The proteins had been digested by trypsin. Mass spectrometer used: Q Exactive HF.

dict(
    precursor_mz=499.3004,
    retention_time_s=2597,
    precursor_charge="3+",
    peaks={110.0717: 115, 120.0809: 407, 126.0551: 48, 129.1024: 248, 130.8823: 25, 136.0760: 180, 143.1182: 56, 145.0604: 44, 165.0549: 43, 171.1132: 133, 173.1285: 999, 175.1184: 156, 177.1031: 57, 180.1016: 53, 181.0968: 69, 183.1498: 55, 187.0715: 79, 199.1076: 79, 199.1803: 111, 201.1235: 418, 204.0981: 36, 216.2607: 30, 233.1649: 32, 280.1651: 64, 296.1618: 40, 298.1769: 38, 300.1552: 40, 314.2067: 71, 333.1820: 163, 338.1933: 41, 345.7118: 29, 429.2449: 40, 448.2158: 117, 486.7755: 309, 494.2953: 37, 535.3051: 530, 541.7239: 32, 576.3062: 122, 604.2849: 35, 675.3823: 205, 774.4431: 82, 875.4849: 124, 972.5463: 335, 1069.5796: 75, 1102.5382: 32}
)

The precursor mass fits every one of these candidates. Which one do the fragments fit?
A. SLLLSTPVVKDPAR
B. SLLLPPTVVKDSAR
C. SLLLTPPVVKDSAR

B; SLLLPPTVVKDSAR. b and y ions matched to peaks: 5 for A, 14 for B and 11 for C.

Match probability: 0.99
Peak annotations:
* 171.1132 = internal-PT-CO
* 173.1285 = a2
* 175.1184 = y1
* 181.0968 = internal-PT-H2O
* 199.1076 = internal-PT
* 201.1235 = b2
* 280.1651 = internal-PTV-H2O
* 296.1618 = internal-PPT
* 298.1769 = internal-PTV
* 314.2067 = b3
* 333.1820 = y3
* 338.1933 = y6++
* 429.2449 = y8-H2O++
* 448.2158 = y4
* 486.7755 = y9++
* 494.2953 = internal-PPTVV
* 535.3051 = y10++
* 576.3062 = y5
* 675.3823 = y6
* 774.4431 = y7
* 875.4849 = y8
* 972.5463 = y9
* 1069.5796 = y10